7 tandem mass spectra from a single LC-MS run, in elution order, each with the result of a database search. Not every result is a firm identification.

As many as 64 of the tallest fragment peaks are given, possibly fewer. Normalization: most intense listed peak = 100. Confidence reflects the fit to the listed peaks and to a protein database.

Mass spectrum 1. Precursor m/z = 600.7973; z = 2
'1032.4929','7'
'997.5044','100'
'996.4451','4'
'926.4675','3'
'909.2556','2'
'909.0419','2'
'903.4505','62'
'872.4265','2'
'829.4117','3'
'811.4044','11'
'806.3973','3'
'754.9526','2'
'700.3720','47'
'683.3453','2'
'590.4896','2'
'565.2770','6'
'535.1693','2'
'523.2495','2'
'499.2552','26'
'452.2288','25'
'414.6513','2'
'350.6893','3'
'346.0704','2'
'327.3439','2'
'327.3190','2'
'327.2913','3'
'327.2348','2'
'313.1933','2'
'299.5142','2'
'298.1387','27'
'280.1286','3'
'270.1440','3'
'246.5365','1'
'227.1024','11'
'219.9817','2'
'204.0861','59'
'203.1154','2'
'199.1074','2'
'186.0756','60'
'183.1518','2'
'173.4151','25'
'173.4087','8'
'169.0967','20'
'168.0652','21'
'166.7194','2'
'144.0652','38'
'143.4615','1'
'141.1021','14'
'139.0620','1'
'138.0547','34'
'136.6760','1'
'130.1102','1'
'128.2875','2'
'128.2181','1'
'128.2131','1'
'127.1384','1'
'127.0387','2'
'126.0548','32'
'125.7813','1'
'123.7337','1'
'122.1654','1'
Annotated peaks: y7 = 700.37 | y7 2+ = 350.69 | y8 +E = 829.41 | y9 +P = 926.47 | b2 +AP = 169.10 | b3 +E = 298.14 | b6 +PGA = 523.25 | y7-NH3 = 683.35 | y8-H2O = 811.40 | b3-H2O = 280.13 | a2 = 141.10 | a3 = 270.14 | HexNAc fragment oxonium = 138.05 | HexNAc fragment oxonium = 144.07 | HexNAc-2H2O oxonium = 168.07 | HexNAc-H2O oxonium = 186.08 | HexNAc oxonium = 204.09 | Y0 2+ = 499.26 | Y0 = 997.50 | internal PE-CO = 199.11 | internal PE = 227.10
Possible peptides:
1. APEPGAAT[+203.0794]QR: probable
Bond coverage: 4 of 9
Order not shown by the fragments: P4-A6, A7-R10

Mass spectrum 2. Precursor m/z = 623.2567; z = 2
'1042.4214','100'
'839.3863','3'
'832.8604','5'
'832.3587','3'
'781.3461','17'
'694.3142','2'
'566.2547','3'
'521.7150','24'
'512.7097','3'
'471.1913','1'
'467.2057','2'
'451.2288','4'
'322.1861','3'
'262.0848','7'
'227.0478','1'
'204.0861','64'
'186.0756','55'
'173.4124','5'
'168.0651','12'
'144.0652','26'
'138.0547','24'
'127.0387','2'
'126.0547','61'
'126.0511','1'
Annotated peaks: y2 +FR = 322.19 | y3 +E = 451.23 | y4 +D = 566.25 | y5 +Q = 694.31 | y6 +S = 781.35 | y7 2+ +C[+57.0215] = 471.19 | b2 +TC[+57.0215] = 262.08 | HexNAc fragment oxonium = 138.05 | HexNAc fragment oxonium = 144.07 | HexNAc-2H2O oxonium = 168.07 | HexNAc-H2O oxonium = 186.08 | HexNAc oxonium = 204.09 | Y0 2+ = 521.72 | Y0 = 1042.42
Possible peptides:
1. TC[+57.0215]SQDEFR plus O-linked sugar of composition HexNAc1 (+203.079 Da), site not determined: probable

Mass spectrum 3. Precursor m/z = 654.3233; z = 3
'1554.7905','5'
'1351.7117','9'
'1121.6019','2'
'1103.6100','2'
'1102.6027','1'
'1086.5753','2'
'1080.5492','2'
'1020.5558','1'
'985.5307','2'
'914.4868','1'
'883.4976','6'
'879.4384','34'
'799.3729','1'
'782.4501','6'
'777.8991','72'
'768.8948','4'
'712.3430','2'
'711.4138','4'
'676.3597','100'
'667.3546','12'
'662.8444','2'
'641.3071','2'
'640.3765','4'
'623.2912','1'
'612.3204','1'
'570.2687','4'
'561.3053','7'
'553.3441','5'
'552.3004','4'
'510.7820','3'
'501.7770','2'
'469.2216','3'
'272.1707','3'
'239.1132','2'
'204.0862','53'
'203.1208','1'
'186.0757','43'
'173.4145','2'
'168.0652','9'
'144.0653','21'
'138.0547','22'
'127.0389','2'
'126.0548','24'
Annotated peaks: y2 +PR = 272.17 | y5 +PAL = 553.34 | y6 +S = 640.38 | y7 +A = 711.41 | y8 +A = 782.45 | y9 +T = 883.50 | y10 +H = 1020.56 | y10 2+ = 510.78 | y11 +T = 1121.60 | y11 2+ = 561.31 | b4 = 469.22 | b5 +T = 570.27 | b6 +A = 641.31 | b7 +A = 712.34 | b8 +S = 799.37 | b11 +PAL = 1080.55 | y10-H2O 2+ = 501.78 | y11-H2O 2+ = 552.30 | b6-H2O = 623.29 | a2 = 203.12 | HexNAc fragment oxonium = 138.05 | HexNAc fragment oxonium = 144.07 | HexNAc-2H2O oxonium = 168.07 | HexNAc-H2O oxonium = 186.08 | HexNAc oxonium = 204.09 | Y0 2+ = 676.36 | Y1 2+ = 777.90 | Y0 = 1351.71 | Y1 = 1554.79 | internal TH = 239.11
Possible peptides:
1. MVTHTAASPALPR with O-linked sugar of composition HexNAc3 (+609.238 Da) (unlocalised): probable

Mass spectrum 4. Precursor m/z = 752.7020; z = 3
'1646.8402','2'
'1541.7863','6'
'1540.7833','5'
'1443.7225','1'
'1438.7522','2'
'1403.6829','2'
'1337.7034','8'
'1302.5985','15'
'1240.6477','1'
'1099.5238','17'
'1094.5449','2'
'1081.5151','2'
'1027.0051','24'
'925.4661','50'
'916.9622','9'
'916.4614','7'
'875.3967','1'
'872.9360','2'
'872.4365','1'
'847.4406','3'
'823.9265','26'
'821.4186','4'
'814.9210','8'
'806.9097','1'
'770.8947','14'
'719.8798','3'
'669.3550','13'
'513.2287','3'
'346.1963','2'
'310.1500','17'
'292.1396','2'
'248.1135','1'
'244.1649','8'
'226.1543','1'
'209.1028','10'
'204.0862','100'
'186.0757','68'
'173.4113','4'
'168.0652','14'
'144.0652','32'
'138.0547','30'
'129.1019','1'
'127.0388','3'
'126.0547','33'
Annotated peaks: -
Possible peptides: unknown

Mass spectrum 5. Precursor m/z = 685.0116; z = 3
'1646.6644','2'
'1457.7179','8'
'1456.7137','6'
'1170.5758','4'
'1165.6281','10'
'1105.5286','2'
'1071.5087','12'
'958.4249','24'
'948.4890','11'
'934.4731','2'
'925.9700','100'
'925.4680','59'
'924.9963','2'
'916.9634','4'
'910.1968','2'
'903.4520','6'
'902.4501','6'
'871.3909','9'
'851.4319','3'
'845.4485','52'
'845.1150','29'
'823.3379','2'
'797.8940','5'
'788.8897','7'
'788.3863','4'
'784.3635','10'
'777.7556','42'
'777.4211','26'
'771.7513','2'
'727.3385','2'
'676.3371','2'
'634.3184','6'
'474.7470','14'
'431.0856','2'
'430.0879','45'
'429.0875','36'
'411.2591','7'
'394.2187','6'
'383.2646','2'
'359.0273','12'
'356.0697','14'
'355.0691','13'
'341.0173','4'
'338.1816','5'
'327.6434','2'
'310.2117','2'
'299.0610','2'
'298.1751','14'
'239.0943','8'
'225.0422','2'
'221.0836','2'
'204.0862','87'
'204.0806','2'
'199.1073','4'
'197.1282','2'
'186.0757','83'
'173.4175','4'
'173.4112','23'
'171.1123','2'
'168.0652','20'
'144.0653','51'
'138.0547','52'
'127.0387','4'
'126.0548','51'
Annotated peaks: -
Possible peptides: no peptide assigned

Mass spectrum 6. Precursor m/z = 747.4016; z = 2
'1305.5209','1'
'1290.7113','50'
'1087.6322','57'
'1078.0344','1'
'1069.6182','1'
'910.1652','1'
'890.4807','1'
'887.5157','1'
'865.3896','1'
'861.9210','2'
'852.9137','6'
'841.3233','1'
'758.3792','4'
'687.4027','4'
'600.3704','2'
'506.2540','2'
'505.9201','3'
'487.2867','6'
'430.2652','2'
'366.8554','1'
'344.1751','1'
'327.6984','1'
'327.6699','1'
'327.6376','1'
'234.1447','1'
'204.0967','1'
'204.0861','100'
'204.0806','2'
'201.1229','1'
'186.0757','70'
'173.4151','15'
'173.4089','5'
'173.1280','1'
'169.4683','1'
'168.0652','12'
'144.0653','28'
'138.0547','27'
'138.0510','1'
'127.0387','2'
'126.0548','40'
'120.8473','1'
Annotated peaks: y2 +SK = 234.14 | y4 +PV = 430.27 | y5 +G = 487.29 | y6 +L = 600.37 | y7 +S = 687.40 | y9 +TV = 887.52 | b2 +SL = 201.12 | a2 = 173.13 | HexNAc fragment oxonium = 138.05 | HexNAc fragment oxonium = 144.07 | HexNAc-2H2O oxonium = 168.07 | HexNAc-H2O oxonium = 186.08 | HexNAc oxonium = 204.09 | Y0 = 1087.63 | Y1 = 1290.71
Possible peptides:
1. SLTVSLGPVSK + O-linked sugar of composition HexNAc2 (+406.159 Da) (site open): probable

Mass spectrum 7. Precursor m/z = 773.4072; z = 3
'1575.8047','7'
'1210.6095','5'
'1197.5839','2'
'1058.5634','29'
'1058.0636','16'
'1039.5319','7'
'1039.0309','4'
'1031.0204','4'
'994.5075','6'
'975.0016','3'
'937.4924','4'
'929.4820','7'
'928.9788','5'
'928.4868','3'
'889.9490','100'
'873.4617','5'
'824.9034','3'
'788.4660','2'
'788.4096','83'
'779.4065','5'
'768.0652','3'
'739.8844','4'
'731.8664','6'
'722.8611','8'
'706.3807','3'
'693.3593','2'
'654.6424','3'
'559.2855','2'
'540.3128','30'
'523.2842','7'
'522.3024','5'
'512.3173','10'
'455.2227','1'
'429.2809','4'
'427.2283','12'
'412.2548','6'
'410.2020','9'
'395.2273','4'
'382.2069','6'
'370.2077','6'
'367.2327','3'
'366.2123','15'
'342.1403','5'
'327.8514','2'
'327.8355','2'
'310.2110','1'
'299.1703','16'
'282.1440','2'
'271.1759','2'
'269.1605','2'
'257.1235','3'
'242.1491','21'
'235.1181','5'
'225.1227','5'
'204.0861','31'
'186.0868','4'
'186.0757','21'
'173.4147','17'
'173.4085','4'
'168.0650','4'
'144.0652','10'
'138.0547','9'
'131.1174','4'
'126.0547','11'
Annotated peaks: -
Possible peptides: unassigned

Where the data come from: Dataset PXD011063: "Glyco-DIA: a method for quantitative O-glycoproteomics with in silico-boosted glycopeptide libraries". The sample is from Homo sapiens. Method development for quantitative O-glycoproteomics using data-independent acquisition with a spectral library of core1 O-glycopeptides built from cell lines and human serum. Serum digested with trypsin after RapiGest, reduction and alkylation; C18 cleanup; neuraminidase desialylation; Jacalin lectin weak affinity chromatography for T/Tn glycopeptides; high-pH fractionation; Orbitrap Fusion HCD DDA. The sample: material: cells; extract: tryptic digest, VVA lectin enrichment (Tn glycopeptides). Digestion was done with trypsin. Acquisition: HCD on Orbitrap Fusion.